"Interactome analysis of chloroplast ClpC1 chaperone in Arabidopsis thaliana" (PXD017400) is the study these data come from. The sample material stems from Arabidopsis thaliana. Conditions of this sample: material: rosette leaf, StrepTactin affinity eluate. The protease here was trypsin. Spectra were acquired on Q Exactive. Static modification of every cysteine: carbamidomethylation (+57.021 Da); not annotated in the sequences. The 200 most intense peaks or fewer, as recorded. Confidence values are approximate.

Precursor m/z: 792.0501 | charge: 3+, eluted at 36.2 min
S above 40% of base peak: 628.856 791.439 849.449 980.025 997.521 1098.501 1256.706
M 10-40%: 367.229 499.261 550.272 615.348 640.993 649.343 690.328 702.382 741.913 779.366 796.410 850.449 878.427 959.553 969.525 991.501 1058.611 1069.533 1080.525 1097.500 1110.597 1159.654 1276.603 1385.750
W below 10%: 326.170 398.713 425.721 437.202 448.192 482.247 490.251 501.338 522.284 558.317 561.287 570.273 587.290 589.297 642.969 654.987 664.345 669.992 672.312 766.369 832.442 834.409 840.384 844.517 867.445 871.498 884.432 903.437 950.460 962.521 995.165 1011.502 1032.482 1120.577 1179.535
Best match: HAGGNIVFASGSPFENVELEN[Deamidated]GK (prob. 90%)
Calculated monoisotopic mass: 2373.1237 Da | Precursor mass error: +2.0 ppm | Explained intensity: 16% | Cleavages seen: 10 of 22
Peak assignments: 561.287 is y5, 690.328 is y6, 903.437 is y8, 1032.482 is y9, 1276.603 is y11, 550.272 is b6, 649.343 is b7, 796.410 is b8, 398.713 is b8²⁺, 867.445 is b9, 1011.502 is b11, 672.312 is y6-H2O, 1080.525 is b12-H2O, 589.297 is b13-H2O²⁺